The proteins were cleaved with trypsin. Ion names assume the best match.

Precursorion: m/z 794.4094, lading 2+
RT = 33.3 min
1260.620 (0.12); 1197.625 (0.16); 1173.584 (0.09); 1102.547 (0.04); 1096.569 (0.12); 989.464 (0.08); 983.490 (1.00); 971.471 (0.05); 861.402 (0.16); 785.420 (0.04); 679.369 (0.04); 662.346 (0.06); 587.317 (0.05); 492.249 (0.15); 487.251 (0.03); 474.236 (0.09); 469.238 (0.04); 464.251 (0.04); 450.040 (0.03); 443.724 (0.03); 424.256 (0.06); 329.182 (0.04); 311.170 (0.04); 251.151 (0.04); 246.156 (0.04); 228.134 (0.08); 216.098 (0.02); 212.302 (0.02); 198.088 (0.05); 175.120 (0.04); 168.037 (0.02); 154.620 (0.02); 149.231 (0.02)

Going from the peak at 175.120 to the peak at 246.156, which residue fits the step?
Taking the difference yields 71.036, in agreement with alanine (A), residue mass 71.037.

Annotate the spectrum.
* 175.120 = y1 +R
* 246.156 = y2 +A
* 662.346 = y6
* 443.724 = y8^2 +SH
* 983.490 = y9 +P
* 1096.569 = y10 +L
* 1197.625 = y11 +T
* 228.134 = b3 +GGI
* 492.249 = b5 +YT
* 474.236 = b5-18
* 587.317 = b6-18
* 464.251 = a5
* 251.151 = int(HL)

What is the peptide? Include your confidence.
1. GGIYTLPSHLSSEAR 99%